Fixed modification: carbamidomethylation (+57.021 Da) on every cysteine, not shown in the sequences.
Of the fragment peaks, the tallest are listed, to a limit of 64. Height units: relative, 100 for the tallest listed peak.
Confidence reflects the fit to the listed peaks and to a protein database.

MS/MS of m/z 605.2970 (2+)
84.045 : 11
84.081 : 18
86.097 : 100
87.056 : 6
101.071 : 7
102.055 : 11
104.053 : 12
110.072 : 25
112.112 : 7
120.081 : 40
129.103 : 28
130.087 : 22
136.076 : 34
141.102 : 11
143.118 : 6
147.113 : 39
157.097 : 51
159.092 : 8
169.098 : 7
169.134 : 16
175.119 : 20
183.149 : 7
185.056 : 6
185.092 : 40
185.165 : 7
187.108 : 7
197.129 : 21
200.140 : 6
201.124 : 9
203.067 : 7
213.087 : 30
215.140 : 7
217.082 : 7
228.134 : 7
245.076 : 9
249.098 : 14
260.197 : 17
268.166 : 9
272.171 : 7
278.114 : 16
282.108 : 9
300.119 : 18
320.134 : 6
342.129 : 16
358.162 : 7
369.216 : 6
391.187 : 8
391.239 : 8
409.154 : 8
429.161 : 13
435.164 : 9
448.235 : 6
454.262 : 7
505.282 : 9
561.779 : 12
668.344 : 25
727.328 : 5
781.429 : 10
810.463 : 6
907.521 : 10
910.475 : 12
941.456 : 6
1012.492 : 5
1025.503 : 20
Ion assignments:
mz,ion
147.113,y1 +K
260.197,y2 +L
391.239,y3 +M
505.282,y4 +N
668.344,y5 +Y
781.429,y6 +I
910.475,y7 +E
1025.503,y8 +D
561.779,y9++ +P
185.092,b2 +SP
300.119,b3 +D
429.161,b4 +E
129.103,y1-H2O
130.087,y1-NH3
282.108,b3-H2O
157.097,a2
213.087,int(PD)
217.082,int(DE-CO)
245.076,int(DE)
278.114,int(YN)
342.129,int(PDE)
358.162,int(DEI)
409.154,int(YNM)
84.045,immonium E-H2O
84.081,immonium K-NH3
86.097,immonium L/I
87.056,immonium N
102.055,immonium E
104.053,immonium M
136.076,immonium Y
Shortlist:
#1 SPDEIYNMLK (99%)
Precursor mass error: +3.9 ppm; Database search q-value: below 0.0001; Protein match: Choline/carnitine acyltransferase domain-containing protein (CELE_T20B3.1, A0A486WVT5); Taxon: Caenorhabditis elegans; Residues whose order the peaks leave open: none

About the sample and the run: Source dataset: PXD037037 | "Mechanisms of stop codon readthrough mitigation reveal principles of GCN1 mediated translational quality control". The study's record names Caenorhabditis elegans and Homo sapiens. Proteins were proteolysed with trypsin. Acquisition: HCD on Q Exactive HF.